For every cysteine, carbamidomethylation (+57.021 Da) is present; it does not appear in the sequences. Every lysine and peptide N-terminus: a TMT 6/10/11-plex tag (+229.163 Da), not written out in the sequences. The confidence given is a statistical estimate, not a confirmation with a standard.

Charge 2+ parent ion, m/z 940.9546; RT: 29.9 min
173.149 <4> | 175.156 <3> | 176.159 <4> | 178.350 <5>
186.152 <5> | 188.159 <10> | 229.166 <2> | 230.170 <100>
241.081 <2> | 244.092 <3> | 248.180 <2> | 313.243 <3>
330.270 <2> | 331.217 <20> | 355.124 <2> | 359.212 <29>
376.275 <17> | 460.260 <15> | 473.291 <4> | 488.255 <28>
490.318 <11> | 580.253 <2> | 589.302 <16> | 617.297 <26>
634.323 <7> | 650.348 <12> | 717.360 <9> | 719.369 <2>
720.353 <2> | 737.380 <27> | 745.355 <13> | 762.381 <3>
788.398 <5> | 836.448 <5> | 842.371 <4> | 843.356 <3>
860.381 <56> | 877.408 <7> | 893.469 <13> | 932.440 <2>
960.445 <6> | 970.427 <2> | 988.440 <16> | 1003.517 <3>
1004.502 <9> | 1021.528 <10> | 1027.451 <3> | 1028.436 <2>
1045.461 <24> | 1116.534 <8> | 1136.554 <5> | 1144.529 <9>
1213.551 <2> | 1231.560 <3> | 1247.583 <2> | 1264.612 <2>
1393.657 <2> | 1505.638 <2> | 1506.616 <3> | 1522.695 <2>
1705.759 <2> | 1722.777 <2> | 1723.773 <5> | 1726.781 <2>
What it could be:
#1 EEEQDQGVSCNK [0.99]
Chemical formula: C70[13C]8H127N19[15N]2O30S | Calculated monoisotopic mass: 1879.8988 Da | Error: -2.2 ppm | Share of listed intensity explained: 87% | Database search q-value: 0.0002 | Taxon: Homo sapiens | Order not fixed by the main ion series: none
Explained peaks:
- y1 +K, 376.275
- y2 +N, 490.318
- y3 +C, 650.348
- y4 +S, 737.380
- y5 +V, 836.448
- y6 +G, 893.469
- y7 +Q, 1021.528
- y8 +D, 1136.554
- y9 +Q, 1264.612
- y10 +E, 1393.657
- y11 +E, 1522.695
- b1 +E, 359.212
- b2 +E, 488.255
- b3 +E, 617.297
- b4 +Q, 745.355
- b5 +D, 860.381
- b6 +Q, 988.440
- b7 +G, 1045.461
- b8 +V, 1144.529
- b9 +S, 1231.560
- b11 +CN, 1505.638
- y2-NH3, 473.291
- y4-H2O, 719.369
- y4-NH3, 720.353
- y7-H2O, 1003.517
- y7-NH3, 1004.502
- y9-NH3, 1247.583
- b5-H2O, 842.371
- b5-NH3, 843.356
- b6-H2O, 970.427
- b7-H2O, 1027.451
- b7-NH3, 1028.436
- b9-H2O, 1213.551
- a1, 331.217
- a2, 460.260
- a3, 589.302
- a4, 717.360
- a6, 960.445
- a8, 1116.534
- p-NH3 2+, 932.440
- QD internal, 244.092
- tag ion, 230.170

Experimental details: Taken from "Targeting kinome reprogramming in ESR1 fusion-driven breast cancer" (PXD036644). Species in the dataset: Homo sapiens and Mus musculus. Sample conditions: material: patient-derived xenograft tumor; clinical group: ER-positive breast cancer; fraction: 04. Proteins were cut into peptides with trypsin. Peptides were fragmented with HCD and the spectra were recorded on LTQ Orbitrap.